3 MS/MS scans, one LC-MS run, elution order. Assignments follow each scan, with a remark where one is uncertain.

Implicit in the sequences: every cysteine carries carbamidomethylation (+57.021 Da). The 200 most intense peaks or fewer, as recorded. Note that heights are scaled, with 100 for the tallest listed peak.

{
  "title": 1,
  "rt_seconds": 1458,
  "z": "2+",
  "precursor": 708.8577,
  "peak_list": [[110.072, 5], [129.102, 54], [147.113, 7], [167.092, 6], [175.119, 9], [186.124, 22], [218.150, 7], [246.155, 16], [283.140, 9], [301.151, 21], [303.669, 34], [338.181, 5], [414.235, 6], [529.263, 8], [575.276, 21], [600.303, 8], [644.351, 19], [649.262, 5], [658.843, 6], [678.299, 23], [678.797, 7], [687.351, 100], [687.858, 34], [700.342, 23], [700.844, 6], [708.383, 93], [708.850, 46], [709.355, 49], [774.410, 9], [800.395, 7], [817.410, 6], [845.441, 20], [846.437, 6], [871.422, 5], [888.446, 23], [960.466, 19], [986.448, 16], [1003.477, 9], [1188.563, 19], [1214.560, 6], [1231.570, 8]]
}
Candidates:
#1 GKDLDAAK(+43.01)AEEAR (prob. 0.85)
Chemical formula: C57H97N19O23
Residues the ladder does not order: G1-K2, A7-K8, A9-E11
Assignments: y1 (175.12) | y2 (246.16) | y5 (575.28) | y7 (817.41) | y8 (888.45) | y9 (1003.48) | y11 (1231.57) | b2 (186.12) | b3 (301.15) | b4 (414.24) | b5 (529.26) | b6 (600.30) | y7-NH3 (800.40) | y8-NH3 (871.42) | y9-NH3 (986.45) | y11-NH3 (1214.56) | b3-H2O (283.14) | p-NH3++ (700.34) | p-NH3++ isotope (700.84)

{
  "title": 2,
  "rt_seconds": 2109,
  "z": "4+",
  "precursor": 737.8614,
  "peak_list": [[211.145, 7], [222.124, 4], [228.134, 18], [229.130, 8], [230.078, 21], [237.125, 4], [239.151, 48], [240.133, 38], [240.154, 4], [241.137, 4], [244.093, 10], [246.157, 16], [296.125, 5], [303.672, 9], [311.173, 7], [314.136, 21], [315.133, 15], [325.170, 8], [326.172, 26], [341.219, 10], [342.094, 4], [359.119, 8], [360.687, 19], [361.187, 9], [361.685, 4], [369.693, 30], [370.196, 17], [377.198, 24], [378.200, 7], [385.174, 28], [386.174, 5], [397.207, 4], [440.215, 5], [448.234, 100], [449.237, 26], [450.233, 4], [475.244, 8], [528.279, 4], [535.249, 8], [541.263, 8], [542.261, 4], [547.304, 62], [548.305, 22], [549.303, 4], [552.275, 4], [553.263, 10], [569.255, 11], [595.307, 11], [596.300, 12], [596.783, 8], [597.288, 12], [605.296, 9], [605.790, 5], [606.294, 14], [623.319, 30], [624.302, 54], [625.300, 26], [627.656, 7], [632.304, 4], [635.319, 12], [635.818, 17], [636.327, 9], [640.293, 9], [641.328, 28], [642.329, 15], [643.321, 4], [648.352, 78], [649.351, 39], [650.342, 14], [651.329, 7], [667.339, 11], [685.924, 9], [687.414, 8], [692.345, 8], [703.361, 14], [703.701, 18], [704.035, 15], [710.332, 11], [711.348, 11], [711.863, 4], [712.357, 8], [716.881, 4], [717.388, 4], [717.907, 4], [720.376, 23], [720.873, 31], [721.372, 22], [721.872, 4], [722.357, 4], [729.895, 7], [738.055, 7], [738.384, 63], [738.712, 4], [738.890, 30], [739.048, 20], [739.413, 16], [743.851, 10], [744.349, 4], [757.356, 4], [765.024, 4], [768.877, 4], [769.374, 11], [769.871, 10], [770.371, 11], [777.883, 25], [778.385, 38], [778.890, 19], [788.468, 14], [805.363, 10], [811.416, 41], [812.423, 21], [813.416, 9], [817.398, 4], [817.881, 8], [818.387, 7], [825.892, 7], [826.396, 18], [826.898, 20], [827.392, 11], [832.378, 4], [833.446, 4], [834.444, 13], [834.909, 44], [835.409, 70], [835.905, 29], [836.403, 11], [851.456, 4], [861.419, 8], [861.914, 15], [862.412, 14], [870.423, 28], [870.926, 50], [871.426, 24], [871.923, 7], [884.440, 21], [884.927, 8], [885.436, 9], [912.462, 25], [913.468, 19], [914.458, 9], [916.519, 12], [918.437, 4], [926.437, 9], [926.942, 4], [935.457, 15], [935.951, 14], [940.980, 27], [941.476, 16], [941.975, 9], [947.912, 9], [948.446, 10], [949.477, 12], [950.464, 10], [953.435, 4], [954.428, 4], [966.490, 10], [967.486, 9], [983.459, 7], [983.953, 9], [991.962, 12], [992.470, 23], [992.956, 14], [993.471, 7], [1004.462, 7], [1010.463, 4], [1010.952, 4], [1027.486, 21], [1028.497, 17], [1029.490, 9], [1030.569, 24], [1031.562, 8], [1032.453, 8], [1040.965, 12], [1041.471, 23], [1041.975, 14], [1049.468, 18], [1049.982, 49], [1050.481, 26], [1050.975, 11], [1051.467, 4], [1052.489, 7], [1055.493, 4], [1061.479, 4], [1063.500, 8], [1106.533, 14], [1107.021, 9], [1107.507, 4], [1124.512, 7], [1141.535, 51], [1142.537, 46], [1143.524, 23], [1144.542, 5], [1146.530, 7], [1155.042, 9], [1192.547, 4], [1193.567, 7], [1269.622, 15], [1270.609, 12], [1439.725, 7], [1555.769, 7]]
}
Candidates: unassigned

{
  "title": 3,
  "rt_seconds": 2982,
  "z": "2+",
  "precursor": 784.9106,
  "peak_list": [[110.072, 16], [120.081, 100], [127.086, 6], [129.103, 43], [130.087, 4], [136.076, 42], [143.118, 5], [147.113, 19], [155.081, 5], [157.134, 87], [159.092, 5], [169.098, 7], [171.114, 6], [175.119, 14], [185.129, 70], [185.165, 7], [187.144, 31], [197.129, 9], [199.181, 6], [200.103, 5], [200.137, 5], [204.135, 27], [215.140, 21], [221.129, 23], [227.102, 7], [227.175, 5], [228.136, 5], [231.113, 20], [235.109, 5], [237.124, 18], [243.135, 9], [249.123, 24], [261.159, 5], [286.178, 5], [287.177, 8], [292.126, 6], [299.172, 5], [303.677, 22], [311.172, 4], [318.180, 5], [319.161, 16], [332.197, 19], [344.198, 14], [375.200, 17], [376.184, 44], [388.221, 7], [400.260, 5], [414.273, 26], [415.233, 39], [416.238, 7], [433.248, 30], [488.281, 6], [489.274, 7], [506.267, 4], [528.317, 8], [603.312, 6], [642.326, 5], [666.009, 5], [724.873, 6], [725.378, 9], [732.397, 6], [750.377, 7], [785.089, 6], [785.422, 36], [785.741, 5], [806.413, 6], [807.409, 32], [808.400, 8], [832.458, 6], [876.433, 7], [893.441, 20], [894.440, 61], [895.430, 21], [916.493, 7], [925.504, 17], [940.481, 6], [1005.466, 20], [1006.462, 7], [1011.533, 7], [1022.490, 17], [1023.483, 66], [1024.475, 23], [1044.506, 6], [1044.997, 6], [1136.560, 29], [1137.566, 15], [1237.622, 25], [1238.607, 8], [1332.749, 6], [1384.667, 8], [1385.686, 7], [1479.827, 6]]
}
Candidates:
#1 AIFTLESGFNIGN(+0.98)GK (prob. 0.85)
#2 AIFTLESGFN(+0.98)IGNGK (prob. 0.10)
The fragments leave the site open.
Chemical formula: C71H109N17O23
Residues the ladder does not order: A1-I2
Assignments (top candidate): y1 (147.11) | y2 (204.14) | y3 (319.16) | y4 (376.18) | y5 (489.27) | y6 (603.31) | y7 (750.38) | y8 (807.41) | y9 (894.44) | y10 (1023.48) | y11 (1136.56) | y12 (1237.62) | y13 (1384.67) | b2 (185.13) | b3 (332.20) | b4 (433.25) | y1-H2O (129.10) | y1-NH3 (130.09) | y9-H2O (876.43) | y10-H2O (1005.47) | b4-H2O (415.23) | b5-H2O (528.32) | a2 (157.13) | int(IG-CO) (143.12) | int(IG) (171.11) | int(TL-CO) (187.14) | int(TL-H2O) (197.13) | int(TL) (215.14) | int(FT-CO) (221.13) | int(NI) (228.14) | int(FT-H2O) (231.11) | int(LE) (243.14) | int(FT) (249.12) | int(IF) (261.16) | immonium F (120.08) | b4-H2O isotope (416.24) | y10-H2O isotope (1006.46) | y11 isotope (1137.57)

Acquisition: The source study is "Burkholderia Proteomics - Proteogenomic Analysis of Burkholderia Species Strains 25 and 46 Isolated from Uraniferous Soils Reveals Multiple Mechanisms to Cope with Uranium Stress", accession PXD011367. Sample origin: Burkholderia sp. H5.7(2011). Cell pellets lysed in SDS buffer with freeze-thaw and bead beating; SDS-PAGE lanes cut into four sections, in-gel trypsin digestion; nanoLC C18 60 min gradient, Q Exactive HF data-dependent MS/MS; three technical replicates. Recorded for this sample: strain: SRS-46; genome: SAMN08567954; material: cells; treatment: uranyl nitrate; dose: 1000 µM uranium; time: 1 day; medium: 4 M medium with 0.04% yeast extract. The proteins were cleaved with trypsin.